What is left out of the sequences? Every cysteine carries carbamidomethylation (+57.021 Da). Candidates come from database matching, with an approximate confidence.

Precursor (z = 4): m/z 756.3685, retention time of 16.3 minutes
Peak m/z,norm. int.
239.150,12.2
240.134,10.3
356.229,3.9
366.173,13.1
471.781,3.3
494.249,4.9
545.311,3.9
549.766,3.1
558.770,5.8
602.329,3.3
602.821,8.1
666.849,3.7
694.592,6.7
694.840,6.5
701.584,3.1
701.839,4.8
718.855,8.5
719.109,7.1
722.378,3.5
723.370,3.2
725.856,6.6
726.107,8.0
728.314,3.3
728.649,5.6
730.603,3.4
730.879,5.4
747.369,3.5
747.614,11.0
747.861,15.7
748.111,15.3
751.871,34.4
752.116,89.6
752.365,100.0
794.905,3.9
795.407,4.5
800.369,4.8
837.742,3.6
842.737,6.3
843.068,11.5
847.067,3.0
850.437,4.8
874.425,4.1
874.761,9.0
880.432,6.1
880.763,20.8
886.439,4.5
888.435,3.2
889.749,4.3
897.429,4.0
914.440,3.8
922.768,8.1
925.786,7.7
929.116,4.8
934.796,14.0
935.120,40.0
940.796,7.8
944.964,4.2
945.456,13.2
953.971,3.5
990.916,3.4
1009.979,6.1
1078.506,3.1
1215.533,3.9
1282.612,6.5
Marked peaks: 366.17 = y3; 722.38 = y6; 850.44 = y7; 494.25 = y8^2; 558.77 = y9^2; 728.31 = y18^3; 889.75 = y22^3; 922.77 = y23^3; 356.23 = b3; 953.97 = b16^2; 886.44 = b22^3; 940.80 = b23^3; 549.77 = y9-H2O^2; 239.15 = b2-H2O; 240.13 = b2-NH3; 545.31 = b9-NH3^2; 602.33 = b10-H2O^2; 602.82 = b10-NH3^2; 666.85 = b11-NH3^2; 730.88 = b12-NH3^2; 794.91 = b13-NH3^2; 944.96 = b16-H2O^2; 945.46 = b16-NH3^2; 1009.98 = b17-NH3^2; 1078.51 = b18-NH3^2; 751.87 = precursor-H2O^4; 752.12 = precursor-NH3^4; 728.65 = y18^3 iso1; 752.37 = precursor-NH3^4 iso1; 795.41 = b13-NH3^2 iso1
Rank 1: QKVEKVKHEDQQQGEDEHQDKIYPS (90%)
PTMs: none; Protein match: Beta-casein (CSN2, P05814); Location: 34-58; Protein's organism: Homo sapiens; Order taken from the database: Q1-K2, E4-K7, H8-D16, D20-I22, P24-S25

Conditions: Organism: Homo sapiens. The sample: material: breast milk. Fragmentation was done with HCD.